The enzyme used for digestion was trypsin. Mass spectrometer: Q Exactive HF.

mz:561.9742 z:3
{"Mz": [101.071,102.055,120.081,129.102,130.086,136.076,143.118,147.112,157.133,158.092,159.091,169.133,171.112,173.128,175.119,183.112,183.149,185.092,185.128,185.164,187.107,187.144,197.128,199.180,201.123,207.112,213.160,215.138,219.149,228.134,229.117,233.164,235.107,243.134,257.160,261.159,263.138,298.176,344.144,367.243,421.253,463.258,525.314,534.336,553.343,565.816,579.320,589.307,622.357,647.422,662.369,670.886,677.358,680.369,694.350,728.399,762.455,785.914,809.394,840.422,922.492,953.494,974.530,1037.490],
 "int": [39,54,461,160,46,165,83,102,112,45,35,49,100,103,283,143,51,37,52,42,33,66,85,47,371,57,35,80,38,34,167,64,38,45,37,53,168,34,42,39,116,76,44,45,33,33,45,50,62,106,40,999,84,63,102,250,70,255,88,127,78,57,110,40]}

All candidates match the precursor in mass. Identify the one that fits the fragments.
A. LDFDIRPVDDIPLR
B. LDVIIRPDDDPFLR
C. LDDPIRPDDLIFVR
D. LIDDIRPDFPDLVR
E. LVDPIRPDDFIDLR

Candidate C: LDDPIRPDDLIFVR. The matched b and y ions number 4 for A, 4 for B, 14 for C, 2 for D and 3 for E.

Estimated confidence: 99%
Explained peaks: 120.081 Imm-F, 158.092 y1-NH3, 175.119 y1, 201.123 a2, 229.117 b2, 233.164 internal-IF-CO, 257.160 y2-NH3, 261.159 internal-IF, 344.144 b3, 367.243 internal-PIR, 421.253 y3, 534.336 y4, 565.816 y9^2, 579.320 internal-PIRPD, 622.357 y10^2, 647.422 y5, 662.369 y11-NH3^2, 670.886 y11^2, 694.350 internal-PIRPDD, 728.399 y12^2, 762.455 y6, 785.914 y13^2, 974.530 y8, 1037.490 b9